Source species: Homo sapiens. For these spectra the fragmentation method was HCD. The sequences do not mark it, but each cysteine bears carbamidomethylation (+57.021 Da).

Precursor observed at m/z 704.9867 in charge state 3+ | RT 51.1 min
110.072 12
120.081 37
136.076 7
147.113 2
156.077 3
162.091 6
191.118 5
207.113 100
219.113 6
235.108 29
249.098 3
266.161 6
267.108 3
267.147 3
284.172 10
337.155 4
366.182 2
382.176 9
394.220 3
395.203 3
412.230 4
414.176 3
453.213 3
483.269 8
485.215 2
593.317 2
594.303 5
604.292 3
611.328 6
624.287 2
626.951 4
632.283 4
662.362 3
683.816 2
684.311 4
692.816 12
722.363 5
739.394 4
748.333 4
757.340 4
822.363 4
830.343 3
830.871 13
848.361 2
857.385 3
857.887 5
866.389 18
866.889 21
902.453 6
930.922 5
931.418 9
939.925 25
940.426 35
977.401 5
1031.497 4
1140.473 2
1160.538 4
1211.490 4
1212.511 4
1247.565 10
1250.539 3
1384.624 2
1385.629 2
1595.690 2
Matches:
1. SFFAFEHSEEYQQAQHK, 0.99
Modifications: none | Elemental formula: C96H129N25O30 | Precursor error: +2.2 ppm | Backbone bonds with an ion: 14 of 16 | Taxon: Homo sapiens | Measured neutral mass: 2111.938 Da | Order not shown by the fragments: S1-F2, Y11-Q12
Peak annotations: [(110.072, "immonium H"), (120.081, "immonium F"), (136.076, "immonium Y"), (147.113, "y1"), (191.118, "internal-FA-CO"), (207.113, "a2"), (219.113, "internal-FA"), (235.108, "b2"), (249.098, "internal-EH-H2O"), (266.161, "y2-H2O"), (267.108, "internal-EH"), (267.147, "y2-NH3"), (284.172, "y2"), (366.182, "internal-FFA"), (382.176, "b3"), (394.220, "y3-H2O"), (395.203, "y3-NH3"), (412.230, "y3"), (414.176, "internal-FEH"), (453.213, "b4"), (483.269, "y4"), (485.215, "internal-AFEH"), (594.303, "y5-NH3"), (611.328, "y5"), (624.287, "y10^2"), (626.951, "y15^3"), (683.816, "y11-H2O^2"), (692.816, "y11^2"), (722.363, "y6-NH3"), (748.333, "y12-H2O^2"), (757.340, "y12^2"), (822.363, "y13-NH3^2"), (830.871, "y13^2"), (857.385, "y14-H2O^2"), (857.887, "y14-H2O^2 M+1"), (866.389, "b7"), (902.453, "y7"), (930.922, "y15-H2O^2"), (931.418, "y15-NH3^2"), (939.925, "y15^2"), (940.426, "y15^2 M+1"), (1031.497, "y8"), (1160.538, "y9"), (1247.565, "y10"), (1384.624, "y11"), (1385.629, "y11 M+1")]